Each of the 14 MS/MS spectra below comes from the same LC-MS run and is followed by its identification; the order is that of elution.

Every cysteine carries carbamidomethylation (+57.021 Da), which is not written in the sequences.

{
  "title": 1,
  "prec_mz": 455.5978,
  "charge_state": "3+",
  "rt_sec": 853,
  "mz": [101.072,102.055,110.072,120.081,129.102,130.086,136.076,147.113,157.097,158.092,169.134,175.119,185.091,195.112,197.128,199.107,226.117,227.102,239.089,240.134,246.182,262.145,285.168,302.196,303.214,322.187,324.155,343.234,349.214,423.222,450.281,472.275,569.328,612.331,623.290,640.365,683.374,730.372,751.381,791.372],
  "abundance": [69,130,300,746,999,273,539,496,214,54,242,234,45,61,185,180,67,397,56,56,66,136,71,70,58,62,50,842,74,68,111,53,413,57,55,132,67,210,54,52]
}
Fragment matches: 102.06 = imm(E) | 129.10 = b2^2 | 130.09 = y1-NH3 | 147.11 = y1 | 169.13 = int(PV-CO) | 197.13 = int(PV) | 199.11 = int(EP-CO) | 227.10 = int(EP) | 246.18 = y2 | 285.17 = y5^2 | 324.16 = int(PEP) | 343.23 = y3 | 423.22 = int(PEPV) | 472.28 = y4 | 569.33 = y5 | 612.33 = b5 | 640.37 = y6
Candidates, best first: {"KKEPEIAPEPVK": "near certain, 99%"}
PTMs: none | Molecular formula: C62H105N15O19 | Error: +0.3 ppm | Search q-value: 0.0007 | Source protein: Cathepsin propeptide inhibitor domain-containing protein (PHATRDRAFT_42494, B7FRH5) | Precursor neutral mass: 1363.772 Da

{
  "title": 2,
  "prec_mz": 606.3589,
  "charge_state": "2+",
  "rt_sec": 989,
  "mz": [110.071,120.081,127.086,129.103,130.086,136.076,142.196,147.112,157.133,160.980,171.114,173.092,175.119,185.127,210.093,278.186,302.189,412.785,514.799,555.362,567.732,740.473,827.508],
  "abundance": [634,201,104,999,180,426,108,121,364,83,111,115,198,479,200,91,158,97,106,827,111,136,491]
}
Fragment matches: 157.13 = a2 | 175.12 = y1 | 185.13 = b2 | 555.36 = y5 | 740.47 = y7 | 827.51 = y8
Candidates, best first: {"LAAESGKPVLAR": "very likely, 90%"}
PTMs: none | Molecular formula: C53H94N16O16 | Error: -0.1 ppm | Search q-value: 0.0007 | Source protein: Vacuolar ATP synthase subunit D (PHATRDRAFT_51058, B7G360) | Precursor neutral mass: 1210.703 Da

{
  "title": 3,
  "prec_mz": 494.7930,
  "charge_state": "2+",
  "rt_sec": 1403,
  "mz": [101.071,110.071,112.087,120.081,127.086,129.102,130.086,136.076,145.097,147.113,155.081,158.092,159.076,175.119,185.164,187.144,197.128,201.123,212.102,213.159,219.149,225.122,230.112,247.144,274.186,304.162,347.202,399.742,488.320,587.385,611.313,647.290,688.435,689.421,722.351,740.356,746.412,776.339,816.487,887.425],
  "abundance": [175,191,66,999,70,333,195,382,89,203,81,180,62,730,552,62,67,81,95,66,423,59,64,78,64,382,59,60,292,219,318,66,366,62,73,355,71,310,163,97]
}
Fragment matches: 101.07 = imm(Q) | 112.09 = imm(R-NH3) | 145.10 = a2 | 155.08 = b2-H2O | 158.09 = y1-NH3 | 175.12 = y1 | 274.19 = y2 | 399.74 = y7-H2O^2 | 488.32 = y4 | 587.39 = y5 | 688.44 = y6 | 816.49 = y7
Candidates, best first: {"ATQTVTLVR": "near certain, 99%"}
PTMs: none | Molecular formula: C42H77N13O14 | Error: +0.2 ppm | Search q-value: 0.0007 | Source protein: Nudix hydrolase domain-containing protein (PTTT1_LOCUS52813, A0A8J9XD27) | Precursor neutral mass: 987.571 Da

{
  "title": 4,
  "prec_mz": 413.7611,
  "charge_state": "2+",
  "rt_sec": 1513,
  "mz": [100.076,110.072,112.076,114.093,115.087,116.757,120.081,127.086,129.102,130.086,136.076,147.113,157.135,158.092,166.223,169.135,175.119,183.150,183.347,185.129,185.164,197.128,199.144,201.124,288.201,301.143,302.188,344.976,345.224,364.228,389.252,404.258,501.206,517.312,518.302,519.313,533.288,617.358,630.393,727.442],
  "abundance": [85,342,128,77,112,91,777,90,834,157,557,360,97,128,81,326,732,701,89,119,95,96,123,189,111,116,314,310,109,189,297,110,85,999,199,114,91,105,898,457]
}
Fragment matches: 158.09 = y1-NH3 | 169.14 = a2 | 175.12 = y1 | 197.13 = b2 | 288.20 = y2 | 364.23 = y6^2 | 389.25 = y3 | 517.31 = y4 | 630.39 = y5 | 727.44 = y6
Candidates, best first: {"VPLQTLR": "near certain, 99%"}
PTMs: none | Molecular formula: C37H67N11O10 | Error: +0.5 ppm | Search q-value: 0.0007 | Source protein: Small ribosomal subunit protein uS3c (rps3, A0T0I5) | Precursor neutral mass: 825.508 Da

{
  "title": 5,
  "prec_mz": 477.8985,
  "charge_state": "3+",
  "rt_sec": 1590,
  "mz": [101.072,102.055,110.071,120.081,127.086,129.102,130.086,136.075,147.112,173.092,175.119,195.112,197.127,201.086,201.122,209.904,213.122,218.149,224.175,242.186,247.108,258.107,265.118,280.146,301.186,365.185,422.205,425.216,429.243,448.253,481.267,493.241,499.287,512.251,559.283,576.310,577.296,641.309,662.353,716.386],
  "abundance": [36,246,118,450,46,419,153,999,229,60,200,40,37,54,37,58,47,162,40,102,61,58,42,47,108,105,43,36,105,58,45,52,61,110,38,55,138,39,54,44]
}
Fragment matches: 101.07 = imm(Q) | 102.06 = imm(E) | 120.08 = imm(F) | 129.10 = y1-H2O | 130.09 = y1-NH3 | 136.08 = imm(Y) | 147.11 = y1 | 201.12 = y2-NH3 | 218.15 = y2 | 224.18 = b2-H2O | 242.19 = b2 | 258.11 = int(QE) | 301.19 = y3-CH4SO | 365.19 = y3 | 448.25 = y4-CH4SO | 499.29 = b4 | 512.25 = y4 | 577.30 = y5-CH4SO | 662.35 = b5
Candidates, best first: {"KLQEYEEFM[+15.9949]AK": "near certain, 99%"}
PTMs: oxidation on M9 | Molecular formula: C64H98N14O21S | Error: -1.0 ppm | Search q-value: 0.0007 | Precursor neutral mass: 1430.674 Da

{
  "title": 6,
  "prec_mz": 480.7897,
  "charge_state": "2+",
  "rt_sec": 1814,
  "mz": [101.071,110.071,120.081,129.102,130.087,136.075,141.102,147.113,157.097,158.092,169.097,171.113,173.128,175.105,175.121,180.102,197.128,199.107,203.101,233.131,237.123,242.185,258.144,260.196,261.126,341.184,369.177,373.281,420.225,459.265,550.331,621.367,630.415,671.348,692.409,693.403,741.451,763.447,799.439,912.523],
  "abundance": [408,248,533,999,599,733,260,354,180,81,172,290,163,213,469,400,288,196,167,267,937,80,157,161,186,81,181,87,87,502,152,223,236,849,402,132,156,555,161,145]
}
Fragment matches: 101.07 = imm(Q) | 129.10 = y1-H2O | 130.09 = y1-NH3 | 147.11 = y1 | 175.11 = a2 | 203.10 = b2 | 242.19 = y2-H2O | 260.20 = y2 | 373.28 = y3 | 630.42 = y6 | 741.45 = y7-NH3
Candidates, best first: {"TTQSGLLLK": "near certain, 99%"}
PTMs: none | Molecular formula: C42H77N11O14 | Error: -0.3 ppm | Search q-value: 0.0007 | Source protein: dTMP kinase (PTTT1_LOCUS6843, A0A8J9X125) | Precursor neutral mass: 959.565 Da
Likely interfering peptide: TPAAAIYVR, charge 2, m/z 481.28; its peaks: 199.11 = b2 | 550.33 = y4 | 621.37 = y5 | 692.41 = y6 | 763.45 = y7

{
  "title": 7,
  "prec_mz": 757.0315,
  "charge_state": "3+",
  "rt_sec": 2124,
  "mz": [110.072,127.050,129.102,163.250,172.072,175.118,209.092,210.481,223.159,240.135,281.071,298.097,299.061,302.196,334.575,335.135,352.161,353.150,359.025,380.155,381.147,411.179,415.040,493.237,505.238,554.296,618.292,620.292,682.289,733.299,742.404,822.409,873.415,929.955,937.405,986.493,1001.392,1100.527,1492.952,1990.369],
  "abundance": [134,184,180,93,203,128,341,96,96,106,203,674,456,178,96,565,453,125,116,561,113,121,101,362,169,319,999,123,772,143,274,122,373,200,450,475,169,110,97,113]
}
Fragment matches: 110.07 = imm(H) | 175.12 = y1 | 298.10 = b2 | 411.18 = b3 | 822.41 = y14^2 | 929.96 = y16^2 | 986.49 = y17^2 | 1100.53 = y9-NH3
Candidates, best first: {"CHLNTCPVGIATQDEELRR": "very likely, 90%"}
PTMs: only the fixed ones | Molecular formula: C92H153N31O32S2 | Error: -0.6 ppm | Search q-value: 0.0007 | Source protein: glutamate synthase (ferredoxin) (GltX, B7GAZ5) | Precursor neutral mass: 2268.073 Da

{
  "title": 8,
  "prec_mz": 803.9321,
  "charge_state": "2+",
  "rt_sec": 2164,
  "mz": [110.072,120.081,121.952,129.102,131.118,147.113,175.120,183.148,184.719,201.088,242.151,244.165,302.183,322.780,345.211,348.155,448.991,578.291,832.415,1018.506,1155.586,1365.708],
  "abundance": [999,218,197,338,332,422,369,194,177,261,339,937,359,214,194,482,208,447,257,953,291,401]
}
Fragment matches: 110.07 = imm(H) | 175.12 = y1 | 201.09 = int(AE) | 242.15 = b2 | 578.29 = y10^2 | 832.42 = y7 | 1018.51 = y9 | 1155.59 = y10 | 1365.71 = y12
Candidates, best first: {"LQPLHSVQETVAER": "very likely, 90%"}
PTMs: none | Molecular formula: C69H115N21O23 | Error: +1.4 ppm | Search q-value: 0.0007 | Source protein: NADP-dependent oxidoreductase domain-containing protein (PTTT1_LOCUS48440, A0A8J9SI67) | Precursor neutral mass: 1605.850 Da

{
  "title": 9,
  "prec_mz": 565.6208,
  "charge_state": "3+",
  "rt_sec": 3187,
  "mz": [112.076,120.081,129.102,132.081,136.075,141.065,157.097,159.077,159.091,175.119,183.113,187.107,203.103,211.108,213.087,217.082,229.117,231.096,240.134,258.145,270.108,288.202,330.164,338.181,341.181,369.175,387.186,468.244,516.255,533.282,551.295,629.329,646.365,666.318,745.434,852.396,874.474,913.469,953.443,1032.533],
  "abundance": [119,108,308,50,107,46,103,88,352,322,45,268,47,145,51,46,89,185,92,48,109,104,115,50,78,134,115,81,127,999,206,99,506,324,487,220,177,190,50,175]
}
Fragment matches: 136.08 = imm(Y) | 159.09 = imm(W) | 175.12 = y1 | 240.13 = int(GSL-H2O) | 258.15 = int(GSL) | 338.18 = y2 | 468.24 = b5-NH3 | 533.28 = y4-H2O | 551.30 = y4 | 629.33 = b7 | 666.32 = y5 | 852.40 = y6 | 953.44 = y7
Candidates, best first: {"KVDAAGSLTWDNVYR": "near certain, 99%"}
PTMs: none | Molecular formula: C75H115N21O24 | Error: -1.1 ppm | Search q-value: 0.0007 | Source protein: C2 domain-containing protein (PTTT1_LOCUS25733, A0A8J9SN20) | Precursor neutral mass: 1693.841 Da

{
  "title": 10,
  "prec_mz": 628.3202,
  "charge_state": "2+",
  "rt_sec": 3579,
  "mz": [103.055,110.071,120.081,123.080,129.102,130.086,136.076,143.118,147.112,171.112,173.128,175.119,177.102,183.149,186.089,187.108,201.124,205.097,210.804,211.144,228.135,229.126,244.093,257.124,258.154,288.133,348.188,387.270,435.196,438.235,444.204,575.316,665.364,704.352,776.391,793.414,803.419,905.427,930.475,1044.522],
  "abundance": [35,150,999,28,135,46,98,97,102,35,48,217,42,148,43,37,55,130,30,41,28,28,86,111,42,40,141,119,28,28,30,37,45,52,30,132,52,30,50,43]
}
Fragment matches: 120.08 = imm(F) | 129.10 = y1-H2O | 130.09 = y1-NH3 | 147.11 = y1 | 173.13 = int(TV-CO) | 177.10 = a2 | 201.12 = int(TV) | 205.10 = b2 | 228.14 = int(NI) | 244.09 = int(EN) | 348.19 = y3 | 435.20 = b4-H2O | 575.32 = y5 | 704.35 = y6 | 803.42 = y7
Candidates, best first: {"FGFTVENISNK": "near certain, 99%"}
PTMs: none | Molecular formula: C57H86N14O18 | Error: +1.1 ppm | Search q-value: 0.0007 | Source protein: transketolase (PHATRDRAFT_29260, B7G5R3) | Precursor neutral mass: 1254.626 Da

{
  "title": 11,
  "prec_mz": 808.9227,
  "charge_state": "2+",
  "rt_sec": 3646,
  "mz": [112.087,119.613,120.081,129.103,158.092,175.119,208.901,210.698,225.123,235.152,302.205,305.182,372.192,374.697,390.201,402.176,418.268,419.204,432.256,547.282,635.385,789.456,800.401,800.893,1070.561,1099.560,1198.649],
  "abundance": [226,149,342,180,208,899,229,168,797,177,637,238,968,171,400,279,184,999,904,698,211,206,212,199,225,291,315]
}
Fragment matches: 112.09 = imm(R-NH3) | 120.08 = imm(F) | 158.09 = y1-NH3 | 175.12 = y1 | 402.18 = b3-NH3 | 419.20 = b3 | 432.26 = y4 | 547.28 = y5 | 800.40 = prec-NH3^2 | 1070.56 = b9 | 1198.65 = y11
Candidates, best first: {"RFDVPVQIDDVASR": "very likely, 90%"}
PTMs: none | Molecular formula: C70H113N21O23 | Error: -0.6 ppm | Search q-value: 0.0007 | Source protein: RCC1-like domain-containing protein (PTTT1_LOCUS22783, A0A8J9T5N1) | Precursor neutral mass: 1615.831 Da

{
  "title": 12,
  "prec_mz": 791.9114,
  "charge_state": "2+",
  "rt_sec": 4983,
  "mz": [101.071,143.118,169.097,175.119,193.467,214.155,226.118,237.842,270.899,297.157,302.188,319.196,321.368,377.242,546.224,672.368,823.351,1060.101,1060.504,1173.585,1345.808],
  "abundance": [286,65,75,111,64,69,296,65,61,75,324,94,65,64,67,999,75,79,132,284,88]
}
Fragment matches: 101.07 = imm(Q) | 169.10 = b2 | 175.12 = y1 | 226.12 = int(PQ) | 297.16 = b3 | 672.37 = y6 | 1060.50 = y9 | 1173.59 = y10
Candidates, best first: {"APQILSWDPEIASR": "very likely, 90%"}
PTMs: none | Molecular formula: C71H111N19O22 | Error: -4.3 ppm | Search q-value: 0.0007 | Source protein: phenylalanine 4-monooxygenase (PHATRDRAFT_13175, B7G1T1) | Precursor neutral mass: 1581.808 Da

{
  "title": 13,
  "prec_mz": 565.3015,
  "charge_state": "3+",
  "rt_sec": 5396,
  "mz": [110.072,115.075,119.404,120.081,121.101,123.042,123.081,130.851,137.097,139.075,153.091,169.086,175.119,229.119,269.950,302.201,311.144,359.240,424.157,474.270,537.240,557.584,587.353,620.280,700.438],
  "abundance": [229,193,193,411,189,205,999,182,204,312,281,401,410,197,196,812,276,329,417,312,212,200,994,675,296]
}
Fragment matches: 110.07 = imm(H) | 175.12 = y1 | 229.12 = int(LD) | 359.24 = y3 | 424.16 = b4 | 474.27 = y4 | 537.24 = b5 | 587.35 = y5 | 620.28 = b6-H2O | 700.44 = y6
Candidates, best first: {"HDGNLTLDQIIDIAR": "near certain, 99%"}
PTMs: none | Molecular formula: C72H120N22O25 | Error: +1.9 ppm | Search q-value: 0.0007 | Source protein: 60S ribosomal protein L12 (PTTT1_LOCUS18237, A0A8J9TB18) | Precursor neutral mass: 1692.883 Da

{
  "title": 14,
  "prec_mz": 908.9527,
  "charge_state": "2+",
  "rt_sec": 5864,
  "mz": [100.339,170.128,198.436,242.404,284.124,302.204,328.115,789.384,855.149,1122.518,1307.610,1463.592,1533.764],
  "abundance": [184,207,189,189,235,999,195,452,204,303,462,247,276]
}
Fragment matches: 284.12 = b3 | 789.38 = y8 | 1307.61 = y12 | 1533.76 = y14
Candidates, best first: {"GPELLNAWFGGSEANVR": "very likely, 90%"}
PTMs: none | Molecular formula: C81H121N23O25 | Error: +0.2 ppm | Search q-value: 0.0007 | Source protein: AAA+ ATPase domain-containing protein (PHATRDRAFT_41850, B7FUQ8) | Precursor neutral mass: 1815.891 Da

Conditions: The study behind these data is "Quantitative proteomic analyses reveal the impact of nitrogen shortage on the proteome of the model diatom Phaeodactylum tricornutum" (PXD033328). This sample is of Phaeodactylum tricornutum origin. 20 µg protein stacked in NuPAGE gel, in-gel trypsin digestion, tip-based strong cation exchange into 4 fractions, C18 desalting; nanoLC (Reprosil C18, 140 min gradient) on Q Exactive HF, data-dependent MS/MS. Experimental condition: strain: Pt1 CCMP2561; material: cells; time: 7 days. Proteolytic enzyme: trypsin. Mass spectrometer Q Exactive HF, fragmentation HCD.